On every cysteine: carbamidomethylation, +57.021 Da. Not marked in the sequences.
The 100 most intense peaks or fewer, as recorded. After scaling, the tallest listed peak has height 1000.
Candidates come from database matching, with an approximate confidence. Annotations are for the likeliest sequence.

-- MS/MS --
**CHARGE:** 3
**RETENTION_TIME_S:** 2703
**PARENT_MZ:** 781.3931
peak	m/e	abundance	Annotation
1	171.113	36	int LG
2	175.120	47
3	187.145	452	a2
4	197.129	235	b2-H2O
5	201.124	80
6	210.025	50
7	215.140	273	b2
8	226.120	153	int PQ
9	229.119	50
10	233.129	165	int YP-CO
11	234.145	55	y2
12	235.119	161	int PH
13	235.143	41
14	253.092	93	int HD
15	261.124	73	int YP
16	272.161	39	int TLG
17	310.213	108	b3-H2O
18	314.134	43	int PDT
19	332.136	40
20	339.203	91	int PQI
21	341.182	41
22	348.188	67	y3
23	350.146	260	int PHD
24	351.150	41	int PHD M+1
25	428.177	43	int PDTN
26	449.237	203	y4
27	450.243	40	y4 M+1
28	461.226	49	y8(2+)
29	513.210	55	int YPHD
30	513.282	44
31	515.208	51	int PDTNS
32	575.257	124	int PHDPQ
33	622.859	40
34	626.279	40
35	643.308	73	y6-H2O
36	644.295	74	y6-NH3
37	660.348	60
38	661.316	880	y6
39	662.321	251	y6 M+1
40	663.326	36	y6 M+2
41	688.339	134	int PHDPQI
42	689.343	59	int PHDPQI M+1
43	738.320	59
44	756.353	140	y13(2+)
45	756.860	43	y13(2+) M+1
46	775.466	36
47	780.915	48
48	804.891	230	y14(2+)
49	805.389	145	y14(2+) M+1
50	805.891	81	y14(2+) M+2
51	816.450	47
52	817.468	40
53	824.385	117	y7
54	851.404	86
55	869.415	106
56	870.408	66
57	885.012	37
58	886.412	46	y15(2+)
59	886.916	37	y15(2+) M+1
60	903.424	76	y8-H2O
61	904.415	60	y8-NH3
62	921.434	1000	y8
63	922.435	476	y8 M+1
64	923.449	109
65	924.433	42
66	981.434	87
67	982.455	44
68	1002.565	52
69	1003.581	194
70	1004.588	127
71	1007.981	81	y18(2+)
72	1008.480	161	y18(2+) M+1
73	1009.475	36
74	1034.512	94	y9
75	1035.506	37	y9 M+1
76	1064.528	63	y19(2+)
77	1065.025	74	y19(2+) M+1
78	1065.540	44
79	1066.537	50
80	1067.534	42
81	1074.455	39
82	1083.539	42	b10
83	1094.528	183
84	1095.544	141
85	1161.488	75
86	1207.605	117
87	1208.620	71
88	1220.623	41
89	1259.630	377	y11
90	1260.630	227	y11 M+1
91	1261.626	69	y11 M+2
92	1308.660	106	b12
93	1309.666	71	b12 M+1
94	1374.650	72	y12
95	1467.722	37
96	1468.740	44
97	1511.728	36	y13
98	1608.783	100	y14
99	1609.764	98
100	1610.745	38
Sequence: ITLGSVYPHDPQIPYPDTNSK, confident, 99%
Elemental formula: C106H160N26O34 | Monoisotopic mass: 2341.1590 Da | Matched intensity: 75% | Bonds covered: 14 of 20 | Protein match: chitin deacetylase (FUG_LOCUS431830, A0A2H3G4E6) | Species: Gibberella zeae | Residues the ladder does not order: I1-T2, G4-V6, P11-Q12, P16-D17, S20-K21

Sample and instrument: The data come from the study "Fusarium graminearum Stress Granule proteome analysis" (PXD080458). The sample comes from Fusarium graminearum. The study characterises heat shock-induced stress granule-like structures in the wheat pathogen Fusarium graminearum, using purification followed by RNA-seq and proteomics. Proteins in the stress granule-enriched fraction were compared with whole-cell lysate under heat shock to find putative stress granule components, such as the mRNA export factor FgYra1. Recorded for this sample: extract: stress granule-enriched fraction. Peptides were produced with trypsin as the protease. MS instrument: Q Exactive.